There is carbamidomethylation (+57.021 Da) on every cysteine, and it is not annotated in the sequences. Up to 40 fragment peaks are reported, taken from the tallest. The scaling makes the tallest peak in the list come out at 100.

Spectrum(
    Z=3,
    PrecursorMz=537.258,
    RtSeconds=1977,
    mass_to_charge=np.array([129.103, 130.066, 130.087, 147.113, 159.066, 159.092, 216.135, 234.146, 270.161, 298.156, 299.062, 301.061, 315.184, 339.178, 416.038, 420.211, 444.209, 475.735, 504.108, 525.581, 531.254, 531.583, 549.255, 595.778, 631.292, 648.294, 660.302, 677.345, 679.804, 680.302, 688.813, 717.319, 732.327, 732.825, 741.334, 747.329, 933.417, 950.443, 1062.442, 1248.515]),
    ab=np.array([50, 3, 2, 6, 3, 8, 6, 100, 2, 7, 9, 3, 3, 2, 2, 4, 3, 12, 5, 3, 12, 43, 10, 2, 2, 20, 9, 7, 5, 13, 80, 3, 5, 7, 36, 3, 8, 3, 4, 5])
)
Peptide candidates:
* KWTEDSWKEADSK (99%)
Modifications: none
Molecular formula: C71H104N18O25
Bonds covered: 10 of 12
Observed mass: 1608.752 Da
Residues whose order the peaks leave open: T3-D5
Fragment annotation: 234.146 is y2 | 688.813 is b11^2 | 129.103 is y1-H2O | 531.583 is precursor-NH3^3 | 741.334 is y12^2 | 648.294 is y11^2 | 680.302 is b11-NH3^2 | 475.735 is y8^2 | 531.254 is b8^2 | 549.255 is y5 | 660.302 is b5 | 933.417 is b7 | 159.092 is imm. W | 298.156 is b2-NH3 | 732.825 is y12-NH3^2 | 677.345 is y6 | 216.135 is y2-H2O | 147.113 is y1 | 732.327 is b12^2 | 679.804 is b11-H2O^2 | 420.211 is y4 | 444.209 is int(KEAD) | 315.184 is b2 | 747.329 is b6 | 339.178 is y6^2 | 595.778 is b9^2 | 130.087 is y1-NH3 | 631.292 is b10^2

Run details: organism=Homo sapiens. Protein digestion was performed with trypsin. Fragmentation used: HCD.